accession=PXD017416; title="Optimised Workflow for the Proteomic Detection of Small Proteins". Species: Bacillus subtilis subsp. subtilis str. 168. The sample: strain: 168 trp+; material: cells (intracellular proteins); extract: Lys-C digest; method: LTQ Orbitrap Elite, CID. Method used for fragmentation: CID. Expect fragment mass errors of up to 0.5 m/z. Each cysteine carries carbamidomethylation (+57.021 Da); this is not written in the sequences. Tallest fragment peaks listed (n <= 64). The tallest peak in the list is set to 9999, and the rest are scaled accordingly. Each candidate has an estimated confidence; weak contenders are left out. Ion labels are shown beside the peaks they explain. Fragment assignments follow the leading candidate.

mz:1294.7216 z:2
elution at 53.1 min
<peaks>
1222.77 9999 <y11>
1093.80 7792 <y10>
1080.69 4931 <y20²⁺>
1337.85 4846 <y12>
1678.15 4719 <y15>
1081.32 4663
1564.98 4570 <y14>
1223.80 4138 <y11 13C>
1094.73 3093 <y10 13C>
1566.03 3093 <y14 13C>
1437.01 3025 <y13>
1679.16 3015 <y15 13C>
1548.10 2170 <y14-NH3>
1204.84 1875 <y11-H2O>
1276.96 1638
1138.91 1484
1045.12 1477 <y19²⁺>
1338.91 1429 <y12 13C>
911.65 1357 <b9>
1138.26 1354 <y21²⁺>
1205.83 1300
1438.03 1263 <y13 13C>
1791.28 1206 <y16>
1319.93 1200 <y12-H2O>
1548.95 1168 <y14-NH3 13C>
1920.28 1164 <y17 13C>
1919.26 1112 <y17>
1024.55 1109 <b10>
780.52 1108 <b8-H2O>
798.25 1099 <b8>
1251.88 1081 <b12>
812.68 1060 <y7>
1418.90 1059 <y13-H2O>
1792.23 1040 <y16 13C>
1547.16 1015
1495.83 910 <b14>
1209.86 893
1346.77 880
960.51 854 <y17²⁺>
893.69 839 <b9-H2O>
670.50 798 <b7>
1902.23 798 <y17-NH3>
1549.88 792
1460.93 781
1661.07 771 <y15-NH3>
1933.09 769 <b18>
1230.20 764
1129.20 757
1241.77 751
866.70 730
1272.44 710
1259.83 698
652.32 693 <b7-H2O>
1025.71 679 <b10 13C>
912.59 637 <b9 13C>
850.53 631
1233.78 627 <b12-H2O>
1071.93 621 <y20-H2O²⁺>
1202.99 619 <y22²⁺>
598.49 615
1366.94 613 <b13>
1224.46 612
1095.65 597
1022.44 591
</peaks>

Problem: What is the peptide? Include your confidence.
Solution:
1. ALEDAGIQIIQVDEPALREGLPLK (prob. 99%)